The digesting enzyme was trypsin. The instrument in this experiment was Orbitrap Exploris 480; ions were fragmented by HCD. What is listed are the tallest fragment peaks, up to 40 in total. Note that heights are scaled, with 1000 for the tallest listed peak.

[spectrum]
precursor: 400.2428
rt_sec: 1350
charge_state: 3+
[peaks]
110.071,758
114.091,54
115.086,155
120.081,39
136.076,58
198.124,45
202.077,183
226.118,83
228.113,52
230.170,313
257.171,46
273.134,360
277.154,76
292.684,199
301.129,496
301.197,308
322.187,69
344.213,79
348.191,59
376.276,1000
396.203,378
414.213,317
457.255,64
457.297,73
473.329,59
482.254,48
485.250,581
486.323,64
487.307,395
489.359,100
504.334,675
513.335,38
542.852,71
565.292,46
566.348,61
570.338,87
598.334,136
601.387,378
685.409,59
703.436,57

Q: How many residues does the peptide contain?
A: Peptide length = 8 residues.

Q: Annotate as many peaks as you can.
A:
y1 +K[+229.1629]	376.276
y2 +Q	504.334
y3 +P	601.387
y3 2+	301.197
b2 +HY	301.129
b3 +L	414.213
b4 +A	485.250
b5 +L	598.334
y2-H2O	486.323
y2-NH3	487.307
y3-NH3 2+	292.684
b3-H2O	396.203
a2	273.134
a4	457.255
a5	570.338
internal PQ-CO	198.124
internal PQ	226.118
internal YL	277.154
internal YLA	348.191
imm. H	110.071
imm. Y	136.076
whole tag	230.170

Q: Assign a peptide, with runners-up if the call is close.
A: {"HYLALPQK[+229.1629]": "99%"}

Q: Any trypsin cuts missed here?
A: It has none.

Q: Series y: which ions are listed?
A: y1, y2 and y3.